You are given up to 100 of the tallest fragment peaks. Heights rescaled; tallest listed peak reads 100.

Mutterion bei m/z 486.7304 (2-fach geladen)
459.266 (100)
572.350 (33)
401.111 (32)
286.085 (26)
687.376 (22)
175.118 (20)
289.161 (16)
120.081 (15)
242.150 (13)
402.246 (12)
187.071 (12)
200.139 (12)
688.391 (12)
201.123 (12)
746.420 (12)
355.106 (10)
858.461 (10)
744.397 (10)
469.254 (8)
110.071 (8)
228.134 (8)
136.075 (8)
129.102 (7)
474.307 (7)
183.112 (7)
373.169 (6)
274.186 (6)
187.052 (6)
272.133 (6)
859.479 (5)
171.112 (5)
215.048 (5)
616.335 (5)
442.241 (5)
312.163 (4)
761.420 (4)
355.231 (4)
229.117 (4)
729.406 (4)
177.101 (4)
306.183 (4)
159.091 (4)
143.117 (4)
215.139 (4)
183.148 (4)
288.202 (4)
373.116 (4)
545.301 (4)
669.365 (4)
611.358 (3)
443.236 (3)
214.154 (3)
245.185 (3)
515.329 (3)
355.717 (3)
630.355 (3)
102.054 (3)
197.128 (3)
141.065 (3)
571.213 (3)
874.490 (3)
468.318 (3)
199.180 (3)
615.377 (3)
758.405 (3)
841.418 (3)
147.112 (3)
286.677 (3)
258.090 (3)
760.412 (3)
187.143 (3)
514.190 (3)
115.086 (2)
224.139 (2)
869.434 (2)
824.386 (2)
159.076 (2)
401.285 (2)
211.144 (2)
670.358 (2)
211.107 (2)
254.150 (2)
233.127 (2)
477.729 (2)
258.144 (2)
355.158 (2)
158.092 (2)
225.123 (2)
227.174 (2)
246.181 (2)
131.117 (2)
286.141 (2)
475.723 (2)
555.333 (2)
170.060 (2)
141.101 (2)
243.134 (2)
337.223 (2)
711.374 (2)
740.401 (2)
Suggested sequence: C(pyrocam)AADLGLNR (moderate)
Neutral mass: 971.446 Da
Explained peaks: 143.117 = internal-LG-CO; 158.092 = y1-NH3; 159.076 = internal-AD-CO; 171.112 = internal-LG; 175.118 = y1; 187.052 = a2; 187.071 = internal-AD; 200.139 = internal-LN-CO; 201.123 = internal-DL-CO; 215.048 = b2; 228.134 = internal-LN; 229.117 = internal-DL; 258.090 = a3; 272.133 = y2-NH3; 286.085 = b3; 286.141 = internal-DLG; 286.677 = y5^2; 289.161 = y2; 373.116 = a4; 401.111 = b4; 402.246 = y3; 442.241 = y4-NH3; 459.266 = y4; 477.729 = prec-H2O^2; 514.190 = b5; 571.213 = b6; 572.350 = y5; 669.365 = y6-H2O; 687.376 = y6; 740.401 = y7-H2O

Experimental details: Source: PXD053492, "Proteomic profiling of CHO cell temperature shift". Organism: Cricetulus griseus. Conditions of this sample: strain: CHO-K1 (monoclonal antibody producing); material: cells; medium: SFM-II; treatment: temperature shift to 31 °C. The digestion used trypsin. Acquisition: HCD on Orbitrap Eclipse.